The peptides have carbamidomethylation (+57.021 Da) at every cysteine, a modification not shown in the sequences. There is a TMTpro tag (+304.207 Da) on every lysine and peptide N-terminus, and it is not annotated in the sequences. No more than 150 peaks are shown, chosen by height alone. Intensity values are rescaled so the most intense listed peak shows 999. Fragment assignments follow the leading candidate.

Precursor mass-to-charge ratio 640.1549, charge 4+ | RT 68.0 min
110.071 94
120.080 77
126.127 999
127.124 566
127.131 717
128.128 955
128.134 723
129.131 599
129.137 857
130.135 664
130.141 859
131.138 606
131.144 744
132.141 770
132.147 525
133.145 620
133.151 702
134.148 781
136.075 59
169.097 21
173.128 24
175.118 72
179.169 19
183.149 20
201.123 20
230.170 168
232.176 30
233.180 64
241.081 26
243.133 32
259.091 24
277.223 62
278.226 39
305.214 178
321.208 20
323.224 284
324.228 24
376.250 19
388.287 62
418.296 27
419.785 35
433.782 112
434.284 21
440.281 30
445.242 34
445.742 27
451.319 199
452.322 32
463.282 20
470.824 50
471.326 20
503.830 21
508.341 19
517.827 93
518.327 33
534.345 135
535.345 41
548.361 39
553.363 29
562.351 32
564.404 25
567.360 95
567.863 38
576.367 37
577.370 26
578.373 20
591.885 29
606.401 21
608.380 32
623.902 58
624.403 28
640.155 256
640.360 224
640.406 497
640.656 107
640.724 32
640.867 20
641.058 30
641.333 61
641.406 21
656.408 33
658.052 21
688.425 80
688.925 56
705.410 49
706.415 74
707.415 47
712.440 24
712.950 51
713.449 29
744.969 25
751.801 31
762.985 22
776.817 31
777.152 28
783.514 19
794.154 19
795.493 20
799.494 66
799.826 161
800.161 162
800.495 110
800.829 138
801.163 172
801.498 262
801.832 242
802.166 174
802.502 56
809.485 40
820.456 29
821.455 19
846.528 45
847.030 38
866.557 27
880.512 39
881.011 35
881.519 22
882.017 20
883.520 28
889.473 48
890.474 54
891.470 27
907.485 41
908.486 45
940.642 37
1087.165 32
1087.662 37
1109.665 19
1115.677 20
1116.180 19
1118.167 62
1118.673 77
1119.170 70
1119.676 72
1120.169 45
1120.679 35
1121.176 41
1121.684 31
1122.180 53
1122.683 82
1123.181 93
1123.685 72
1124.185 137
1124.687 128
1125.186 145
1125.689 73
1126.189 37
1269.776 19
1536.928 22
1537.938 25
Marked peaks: 451.319 y1 | 940.642 y3 | 470.824 y3²⁺ | 591.885 y5²⁺ | 656.408 y6²⁺ | 712.950 y7²⁺ | 846.528 y10²⁺ | 866.557 b2 | 433.782 b2²⁺ | 517.827 b4²⁺ | 567.360 b5²⁺ | 623.902 b6²⁺ | 688.425 b7²⁺ | 744.969 b8²⁺ | 809.485 b9²⁺ | 640.155 precursor⁴⁺ | 305.214 intact tag | 126.127 reporter ion | 127.124 reporter ion | 127.131 reporter ion | 128.128 reporter ion | 128.134 reporter ion | 129.131 reporter ion | 129.137 reporter ion | 130.135 reporter ion | 130.141 reporter ion | 131.138 reporter ion | 131.144 reporter ion | 132.141 reporter ion | 132.147 reporter ion | 133.145 reporter ion | 133.151 reporter ion | 134.148 reporter ion | 434.284 b2²⁺ iso1 | 452.322 y1 iso1 | 471.326 y3²⁺ iso1 | 518.327 b4²⁺ iso1 | 567.863 b5²⁺ iso1 | 624.403 b6²⁺ iso1 | 640.406 precursor⁴⁺ iso1 | 640.656 precursor⁴⁺ iso2 | 688.925 b7²⁺ iso1 | 713.449 y7²⁺ iso1 | 847.030 y10²⁺ iso1
Top candidate: KEPAVLELEGKK
How sure: very strong, 99%
Molecular formula: C92[13C]28H205N19[15N]8O31
Share of listed intensity explained: 70%
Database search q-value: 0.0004
Protein: Adenylyl cyclase-associated protein 1 (CAP1, Q01518)
Species: Homo sapiens
Precursor neutral mass: 2556.590 Da
Order not fixed by the main ion series: K1-E2, P3-A4, G10-K11

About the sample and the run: The origin of the sample is Homo sapiens. Peptides were generated by digestion with trypsin. Run on Orbitrap Exploris 480, fragmented with HCD.